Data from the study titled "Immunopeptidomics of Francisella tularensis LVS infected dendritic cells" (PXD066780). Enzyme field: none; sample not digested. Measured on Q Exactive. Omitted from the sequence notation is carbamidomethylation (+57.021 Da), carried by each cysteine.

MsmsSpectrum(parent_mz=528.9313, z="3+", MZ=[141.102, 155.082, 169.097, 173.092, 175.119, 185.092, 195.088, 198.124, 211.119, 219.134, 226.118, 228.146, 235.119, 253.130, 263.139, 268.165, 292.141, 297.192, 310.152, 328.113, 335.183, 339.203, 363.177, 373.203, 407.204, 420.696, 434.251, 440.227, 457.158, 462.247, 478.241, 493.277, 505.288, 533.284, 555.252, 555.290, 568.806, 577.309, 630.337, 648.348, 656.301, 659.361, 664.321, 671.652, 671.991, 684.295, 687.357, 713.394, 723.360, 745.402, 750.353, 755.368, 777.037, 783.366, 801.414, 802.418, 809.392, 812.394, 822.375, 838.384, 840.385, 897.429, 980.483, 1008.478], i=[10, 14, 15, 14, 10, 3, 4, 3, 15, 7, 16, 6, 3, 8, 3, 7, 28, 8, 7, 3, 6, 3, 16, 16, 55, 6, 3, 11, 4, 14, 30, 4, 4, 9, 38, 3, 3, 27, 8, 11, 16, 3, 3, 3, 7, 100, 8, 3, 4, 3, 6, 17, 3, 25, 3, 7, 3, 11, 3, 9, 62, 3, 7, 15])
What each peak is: 253.130 y2; 310.152 y3; 407.204 y4; 478.241 y5; 577.309 y6; 648.348 y7; 745.402 y8; 373.203 y8^2+; 802.418 y9; 228.146 b2; 440.227 b4; 555.252 b5; 684.295 b6; 783.366 b7; 840.385 b8; 420.696 b8^2+; 1008.478 b10; 235.119 y2-H2O; 292.141 y3-H2O; 211.119 b2-NH3; 822.375 b8-H2O; 656.301 a6; 755.368 a7; 812.394 a8; 980.483 a10; 141.102 int(PA-CO); 155.082 int(GP); 169.097 int(PA); 195.088 int(GH); 226.118 int(GPA); 268.165 int(PAV); 328.113 int(PDD); 339.203 int(PAVA); 363.177 int(APGH); 457.158 int(PDDE); 493.277 int(PAVAPG)
Peptide candidates:
1) ARPDDEVGPAVAPGHP, probability 99%
Mods: none
Molecular formula: C68H105N21O23
Mass error: +1.8 ppm
Intensity explained: 80%
Measured neutral mass: 1583.772 Da
Order taken from the database: A1-R2, P3-D4, H15-P16